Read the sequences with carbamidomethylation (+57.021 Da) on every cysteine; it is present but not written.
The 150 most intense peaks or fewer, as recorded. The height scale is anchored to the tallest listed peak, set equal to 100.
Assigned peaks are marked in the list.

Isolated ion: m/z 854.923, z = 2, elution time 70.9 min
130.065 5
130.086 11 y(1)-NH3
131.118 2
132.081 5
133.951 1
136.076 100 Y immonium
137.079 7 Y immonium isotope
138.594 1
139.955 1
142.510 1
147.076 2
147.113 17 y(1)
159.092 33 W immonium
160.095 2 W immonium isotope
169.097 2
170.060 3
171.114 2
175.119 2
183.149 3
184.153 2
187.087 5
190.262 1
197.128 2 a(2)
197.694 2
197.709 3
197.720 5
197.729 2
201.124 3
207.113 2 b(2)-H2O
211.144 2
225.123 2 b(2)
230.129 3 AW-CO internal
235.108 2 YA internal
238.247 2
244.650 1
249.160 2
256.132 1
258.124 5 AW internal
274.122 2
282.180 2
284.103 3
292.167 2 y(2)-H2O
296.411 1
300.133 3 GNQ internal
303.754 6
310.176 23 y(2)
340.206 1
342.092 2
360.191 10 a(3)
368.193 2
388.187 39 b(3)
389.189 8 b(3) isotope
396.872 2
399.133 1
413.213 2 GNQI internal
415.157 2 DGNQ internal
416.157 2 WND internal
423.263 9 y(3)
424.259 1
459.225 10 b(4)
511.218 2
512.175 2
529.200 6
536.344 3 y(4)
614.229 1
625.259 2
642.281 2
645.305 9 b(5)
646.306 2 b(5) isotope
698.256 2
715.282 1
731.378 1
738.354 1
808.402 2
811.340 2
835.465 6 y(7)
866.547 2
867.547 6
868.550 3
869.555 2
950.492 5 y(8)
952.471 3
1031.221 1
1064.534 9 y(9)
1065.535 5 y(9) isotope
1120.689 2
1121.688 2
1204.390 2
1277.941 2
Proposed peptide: [-17.0265]-QLYAWNDGNQIIYK, 0.99
Elemental formula: C80H113N19O23
Intensity explained: 71%
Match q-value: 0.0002
From protein: Olfactomedin like 1 (OLFML1, F6QLR9)
Species: Equus caballus
Measured neutral mass: 1707.831 Da
Residues whose order the peaks leave open: Q1-L2, G8-Q10

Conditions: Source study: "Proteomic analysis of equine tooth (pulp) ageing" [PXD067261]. Sample organism: Equus caballus. Label-free proteomics of horse cheek tooth dental pulp to characterise protein changes with ageing and dental disease. Teeth came from mature adult, old healthy and diseased (apical infection) horses, with old healthy teeth as age-matched controls for disease. Sample details: material: dental pulp of cheek tooth; extract: guanidine hydrochloride extract. Proteins were subjected to digestion with trypsin. Data were collected on Q Exactive HF.